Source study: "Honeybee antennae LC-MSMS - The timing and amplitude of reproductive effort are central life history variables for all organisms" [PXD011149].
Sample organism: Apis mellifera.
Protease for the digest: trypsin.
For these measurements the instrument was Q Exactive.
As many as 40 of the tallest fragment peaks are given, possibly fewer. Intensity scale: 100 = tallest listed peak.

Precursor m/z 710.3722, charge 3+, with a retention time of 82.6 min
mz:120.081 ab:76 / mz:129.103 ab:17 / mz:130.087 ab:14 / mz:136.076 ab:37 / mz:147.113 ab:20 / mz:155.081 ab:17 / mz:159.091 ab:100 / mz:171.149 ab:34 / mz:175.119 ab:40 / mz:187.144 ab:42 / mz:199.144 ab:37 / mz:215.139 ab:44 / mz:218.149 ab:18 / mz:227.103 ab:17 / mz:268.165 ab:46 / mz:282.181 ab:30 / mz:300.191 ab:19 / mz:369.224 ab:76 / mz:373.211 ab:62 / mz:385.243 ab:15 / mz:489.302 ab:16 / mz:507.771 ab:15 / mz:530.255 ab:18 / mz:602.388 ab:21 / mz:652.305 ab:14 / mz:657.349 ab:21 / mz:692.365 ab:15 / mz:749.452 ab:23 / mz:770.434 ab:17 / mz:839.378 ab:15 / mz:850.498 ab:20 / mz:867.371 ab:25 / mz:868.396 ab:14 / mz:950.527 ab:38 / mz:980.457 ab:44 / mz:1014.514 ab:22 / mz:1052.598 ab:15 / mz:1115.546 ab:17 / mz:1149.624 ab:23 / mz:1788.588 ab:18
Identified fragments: {"immonium F": 120.081, "y1-H2O": 129.103, "y1-NH3": 130.087, "y1": 147.113, "immonium W": 159.091, "y2": 218.149, "internal LASI": 385.243, "y5": 489.302, "b10-H2O++": 530.255, "y6": 602.388, "y7": 749.452, "a8": 839.378, "y8": 850.498, "b8": 867.371, "b9": 980.457, "y10": 1052.598}
Assignment: AAWASDHQLPTTTFLASIAK
Reliability: 90%
Runners-up: n/a
PTMs: none
Chemical formula: C97H149N25O29
Calculated mass: 2128.0953 Da
Share of listed intensity explained: 39%
Cleavages seen: 9 of 19
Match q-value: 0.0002
From protein: Medium-chain specific acyl-CoA dehydrogenase, mitochondrial (408567, A0A7M7R2U7)
Protein positions: 335-354
Taxon: Apis mellifera